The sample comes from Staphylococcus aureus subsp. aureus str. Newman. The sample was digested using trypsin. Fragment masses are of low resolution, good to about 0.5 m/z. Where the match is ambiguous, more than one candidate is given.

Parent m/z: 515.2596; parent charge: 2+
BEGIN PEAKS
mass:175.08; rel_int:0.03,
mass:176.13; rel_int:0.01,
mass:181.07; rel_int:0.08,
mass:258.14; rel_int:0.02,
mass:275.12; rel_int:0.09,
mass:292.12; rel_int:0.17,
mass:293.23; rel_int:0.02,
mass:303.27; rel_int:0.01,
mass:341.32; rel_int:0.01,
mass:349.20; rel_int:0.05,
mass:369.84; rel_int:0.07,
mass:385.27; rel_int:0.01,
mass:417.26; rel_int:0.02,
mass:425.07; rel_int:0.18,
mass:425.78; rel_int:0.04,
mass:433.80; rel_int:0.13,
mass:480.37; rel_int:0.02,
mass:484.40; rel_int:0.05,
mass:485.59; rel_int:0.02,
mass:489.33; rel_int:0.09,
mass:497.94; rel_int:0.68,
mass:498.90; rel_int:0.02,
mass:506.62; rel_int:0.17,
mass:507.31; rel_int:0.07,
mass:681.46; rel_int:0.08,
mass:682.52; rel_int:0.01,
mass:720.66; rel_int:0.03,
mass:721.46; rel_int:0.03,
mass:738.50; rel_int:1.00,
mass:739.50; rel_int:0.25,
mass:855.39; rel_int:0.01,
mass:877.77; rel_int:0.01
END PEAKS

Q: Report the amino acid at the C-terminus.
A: Arginine, R.

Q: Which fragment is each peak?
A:
175.08,y1
275.12,b2-17
292.12,b2
303.27,y2
349.20,b3
369.84,y6^2
417.26,y3
433.80,y7^2
681.46,y5
682.52,y5 iso1
738.50,y6
739.50,y6 iso1
855.39,b7

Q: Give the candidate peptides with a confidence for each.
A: YQGYTNKR, probability 0.99

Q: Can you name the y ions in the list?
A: y1, y2, y3, y5, y6 and y7.

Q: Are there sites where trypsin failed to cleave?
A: Yes; the enzyme missed 1, after K7.

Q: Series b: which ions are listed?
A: b2, b3 and b7.